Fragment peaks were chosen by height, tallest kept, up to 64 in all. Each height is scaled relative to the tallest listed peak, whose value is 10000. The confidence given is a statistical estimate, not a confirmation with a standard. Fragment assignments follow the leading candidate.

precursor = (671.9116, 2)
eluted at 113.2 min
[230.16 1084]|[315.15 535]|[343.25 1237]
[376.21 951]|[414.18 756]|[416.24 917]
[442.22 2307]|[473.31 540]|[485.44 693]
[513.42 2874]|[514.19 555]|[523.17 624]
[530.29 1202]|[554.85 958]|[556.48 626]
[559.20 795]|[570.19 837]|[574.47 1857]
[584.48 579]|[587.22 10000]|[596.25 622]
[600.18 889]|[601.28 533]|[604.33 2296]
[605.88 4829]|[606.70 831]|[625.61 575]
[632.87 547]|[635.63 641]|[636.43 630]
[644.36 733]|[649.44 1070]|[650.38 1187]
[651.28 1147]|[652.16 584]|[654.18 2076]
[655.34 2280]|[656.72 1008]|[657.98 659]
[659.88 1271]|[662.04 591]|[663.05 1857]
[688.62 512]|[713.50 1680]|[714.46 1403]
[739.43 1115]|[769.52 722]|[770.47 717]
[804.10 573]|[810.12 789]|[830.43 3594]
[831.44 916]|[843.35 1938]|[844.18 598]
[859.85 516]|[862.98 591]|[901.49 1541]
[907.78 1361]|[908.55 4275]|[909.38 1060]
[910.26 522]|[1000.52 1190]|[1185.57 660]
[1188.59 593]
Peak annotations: 587.22 is y3-NH3, 830.43 is y5, 513.42 is b3, 442.22 is b2, 604.33 is y3, 663.05 is p-H2O 2+, 901.49 is y6, 343.25 is b1, 1000.52 is y7, 739.43 is b5, 376.21 is y1, 831.44 is y5 13C, 485.44 is a3, 315.15 is a1
Sequence: [TMT6plex]-LVAPEPMK[TMT6plex]
Conf.: 0.95
PTMs: a TMT 6/10/11-plex tag on the N-terminus and a TMT 6/10/11-plex tag on K8; Calculated monoisotopic mass: 1341.8096 Da; Precursor mass error: -0.7 ppm; Intensity explained: 37%; Protein match: N-terminal EF-hand calcium-binding protein 2 (Necab2, Q91ZP9); Residues: 230-237; Taxon: Mus musculus

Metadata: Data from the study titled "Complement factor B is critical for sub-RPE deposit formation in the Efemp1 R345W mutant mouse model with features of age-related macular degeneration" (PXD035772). The sample under study is from Mus musculus. The proteins had been digested by trypsin. Acquisition: CID on Orbitrap Fusion Lumos. Low-resolution MS/MS; allow 0.5 m/z on fragment masses.